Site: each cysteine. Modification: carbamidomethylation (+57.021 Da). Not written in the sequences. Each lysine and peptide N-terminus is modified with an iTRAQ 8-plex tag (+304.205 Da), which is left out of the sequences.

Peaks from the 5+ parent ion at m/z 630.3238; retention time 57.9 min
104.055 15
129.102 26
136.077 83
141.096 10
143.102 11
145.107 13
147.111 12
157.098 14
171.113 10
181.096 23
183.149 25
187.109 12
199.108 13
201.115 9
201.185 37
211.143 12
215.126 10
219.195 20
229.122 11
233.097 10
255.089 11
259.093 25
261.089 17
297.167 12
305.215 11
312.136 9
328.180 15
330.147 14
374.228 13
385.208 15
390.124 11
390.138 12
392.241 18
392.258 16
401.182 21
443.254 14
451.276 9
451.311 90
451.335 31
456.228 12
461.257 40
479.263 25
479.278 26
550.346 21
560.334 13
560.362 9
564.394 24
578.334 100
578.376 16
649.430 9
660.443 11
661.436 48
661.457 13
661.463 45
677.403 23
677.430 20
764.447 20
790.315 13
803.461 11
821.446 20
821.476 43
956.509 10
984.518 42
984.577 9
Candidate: SSVVSGYPTMAMEEMVGVLDVPLK (90%)
Chemical formula: C125[13C]14H231N31[15N]2O42S3
Error: -22.2 ppm
Matched intensity: 50%
Bond coverage: 10 of 23
Precursor neutral mass: 3146.583 Da
Peaks accounted for: 104.055 immonium M, 136.077 immonium Y, 183.149 int(PL-CO), 211.143 int(PL), 261.089 int(ME), 312.136 int(PTM-H2O), 330.147 int(PTM), 392.241 b(1), 401.182 int(PTMA), 451.276 a(2), 451.311 y(1), 461.257 b(2)-H2O, 479.278 b(2), 550.346 a(3), 560.334 b(3)-H2O, 564.394 y(2), 578.334 b(3), 661.457 y(3), 677.403 b(4), 764.447 b(5), 803.461 b(6)-H2O, 821.476 b(6), 984.518 b(7)

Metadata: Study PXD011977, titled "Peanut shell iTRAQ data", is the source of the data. Sample source (organism): Arachis hypogaea. Experimental condition: run type: fraction series; material: shell; extract: high-pH reversed-phase peptide fraction; itraq channels: mixed treatment conditions. The digest was prepared with trypsin. Data were collected on TripleTOF 5600.